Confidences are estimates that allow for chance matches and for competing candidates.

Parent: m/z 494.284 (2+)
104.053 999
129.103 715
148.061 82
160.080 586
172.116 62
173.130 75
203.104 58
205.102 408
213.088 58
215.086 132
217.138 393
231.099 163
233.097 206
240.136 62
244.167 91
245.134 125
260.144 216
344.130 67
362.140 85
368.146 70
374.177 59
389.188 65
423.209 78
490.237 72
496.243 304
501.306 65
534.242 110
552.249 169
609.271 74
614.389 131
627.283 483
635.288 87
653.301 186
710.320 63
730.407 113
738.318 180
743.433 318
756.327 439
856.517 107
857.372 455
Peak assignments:
244.167,y2 +PK
501.306,y4 +EK
614.389,y5 +I
743.433,y6 +E
856.517,y7 +L
245.134,b2 +ML
374.177,b3 +E
129.103,y1-H2O
217.138,a2
104.053,imm(M)
Call: MLEIEKPK, probability 85% / IMELSGLPK, probability 10%
Theoretical neutral mass: 986.5471 Da
Share of listed intensity explained: 37%
Bonds covered: 5 of 7
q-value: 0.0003
Protein: DNA-directed RNA polymerase subunit alpha (rpoA, A0A8S0W1Z5)
Residues: 1-8
Residues the ladder does not order: E5-K6, P7-K8
Likely co-fragmented peptide: MTEMKYGE [z=2] - y1 148.061, b2 233.097, b3 362.140, y3 368.146, y4 496.243, y5 627.283, y6 756.327, y7 857.372

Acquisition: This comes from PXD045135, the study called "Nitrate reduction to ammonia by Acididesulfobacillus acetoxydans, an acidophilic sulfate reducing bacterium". organism=Acididesulfobacillus acetoxydans. Recorded for this sample: strain: DSM 29876; material: cells; medium: anoxic basal medium with glycerol and yeast extract; time: mid-exponential phase; treatment: nitrate as electron acceptor (20 mM nitrate). The proteins underwent trypsin digestion. Tandem mass spectra were obtained on Orbitrap Exploris 480 by means of HCD fragmentation.